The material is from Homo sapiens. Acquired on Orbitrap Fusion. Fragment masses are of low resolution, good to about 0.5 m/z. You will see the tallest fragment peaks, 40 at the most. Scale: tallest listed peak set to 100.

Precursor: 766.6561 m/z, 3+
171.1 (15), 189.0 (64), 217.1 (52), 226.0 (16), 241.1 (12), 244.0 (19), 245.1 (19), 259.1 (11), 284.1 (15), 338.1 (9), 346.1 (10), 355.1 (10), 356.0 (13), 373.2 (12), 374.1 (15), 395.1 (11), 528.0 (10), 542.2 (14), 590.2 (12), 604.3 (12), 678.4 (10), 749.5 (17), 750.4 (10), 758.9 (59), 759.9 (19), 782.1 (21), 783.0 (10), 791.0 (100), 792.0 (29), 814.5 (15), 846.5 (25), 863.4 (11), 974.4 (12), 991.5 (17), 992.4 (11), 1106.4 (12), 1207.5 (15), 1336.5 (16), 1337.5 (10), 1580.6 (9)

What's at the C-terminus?
K (lysine).

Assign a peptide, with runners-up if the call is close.
SEENEEPM(+15.99)ETDQNAK(+8.01)EEEK(+8.01) - 0.99

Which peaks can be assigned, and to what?
y2 +EK(+8.01) at 284.1 | y4 +EE at 542.2 | y5 +K(+8.01) at 678.4 | y6 +A at 749.5 | y7 +N at 863.4 | y8 +Q at 991.5 | y9 +D at 1106.4 | y10 +T at 1207.5 | y10^2 at 604.3 | y11 +E at 1336.5 | y13 +PM(+15.99) at 1580.6 | y13^2 at 791.0 | b2 +SE at 217.1 | b3 +E at 346.1 | y3-18 at 395.1 | y8-17 at 974.4 | a2 at 189.0 | y6+i at 750.4 | y8+i at 992.4 | y11+i at 1337.5